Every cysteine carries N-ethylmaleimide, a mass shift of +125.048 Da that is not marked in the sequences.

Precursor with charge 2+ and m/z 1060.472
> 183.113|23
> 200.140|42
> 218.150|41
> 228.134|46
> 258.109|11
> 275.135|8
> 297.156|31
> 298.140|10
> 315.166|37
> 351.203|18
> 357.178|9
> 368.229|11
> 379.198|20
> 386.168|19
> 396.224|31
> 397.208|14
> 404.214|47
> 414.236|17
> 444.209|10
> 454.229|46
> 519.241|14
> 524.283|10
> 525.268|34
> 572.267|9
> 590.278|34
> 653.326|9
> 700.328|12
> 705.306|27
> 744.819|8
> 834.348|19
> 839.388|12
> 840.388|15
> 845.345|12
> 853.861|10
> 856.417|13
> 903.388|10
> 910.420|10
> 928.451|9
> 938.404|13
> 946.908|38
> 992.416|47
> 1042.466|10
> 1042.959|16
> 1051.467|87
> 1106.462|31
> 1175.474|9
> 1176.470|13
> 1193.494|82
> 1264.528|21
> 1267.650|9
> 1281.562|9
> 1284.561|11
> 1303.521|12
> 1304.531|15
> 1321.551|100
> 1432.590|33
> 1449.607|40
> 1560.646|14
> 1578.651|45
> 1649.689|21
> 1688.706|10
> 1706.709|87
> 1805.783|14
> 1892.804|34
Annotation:
| m/z | ion |
|---|---|
| 200.140 | a2 |
| 218.150 | y2 |
| 228.134 | b2 |
| 258.109 | int(EQ) |
| 297.156 | b3-H2O |
| 298.140 | b3-NH3 |
| 315.166 | b3 |
| 357.178 | int(VGAE) |
| 386.168 | int(GAEQ) |
| 396.224 | b4-H2O |
| 397.208 | b4-NH3 |
| 404.214 | y4 |
| 414.236 | b4 |
| 454.229 | b5-NH3 |
| 519.241 | y5 |
| 524.283 | b6-H2O |
| 525.268 | b6-NH3 |
| 572.267 | y6-H2O |
| 590.278 | y6 |
| 653.326 | b7-H2O |
| 705.306 | y7 |
| 834.348 | y8 |
| 839.388 | b9-NH3 |
| 845.345 | y18-NH3++ |
| 853.861 | y18++ |
| 856.417 | b9 |
| 903.388 | y19++ |
| 910.420 | b10-NH3 |
| 938.404 | y20-NH3++ |
| 946.908 | y20++ |
| 992.416 | y10 |
| 1051.467 | parent-H2O++ |
| 1106.462 | y11 |
| 1175.474 | y12-H2O |
| 1176.470 | y12-NH3 |
| 1193.494 | y12 |
| 1264.528 | y13 |
| 1304.531 | y14-NH3 |
| 1321.551 | y14 |
| 1432.590 | y15-NH3 |
| 1449.607 | y15 |
| 1560.646 | y16-H2O |
| 1578.651 | y16 |
| 1649.689 | y17 |
| 1688.706 | y18-H2O |
| 1706.709 | y18 |
| 1805.783 | y19 |
| 1892.804 | y20 |
Interpretation: QVSVGAEQGASNGTEDADGEAK
Probability: 0.99
Backbone bonds with an ion: 17 of 21 | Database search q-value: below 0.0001 | Species: Drosophila melanogaster

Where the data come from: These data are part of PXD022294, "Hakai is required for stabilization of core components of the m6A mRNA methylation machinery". Source species: Drosophila melanogaster. Digestion enzyme: trypsin. Which instrument and fragmentation? Q Exactive Plus and HCD.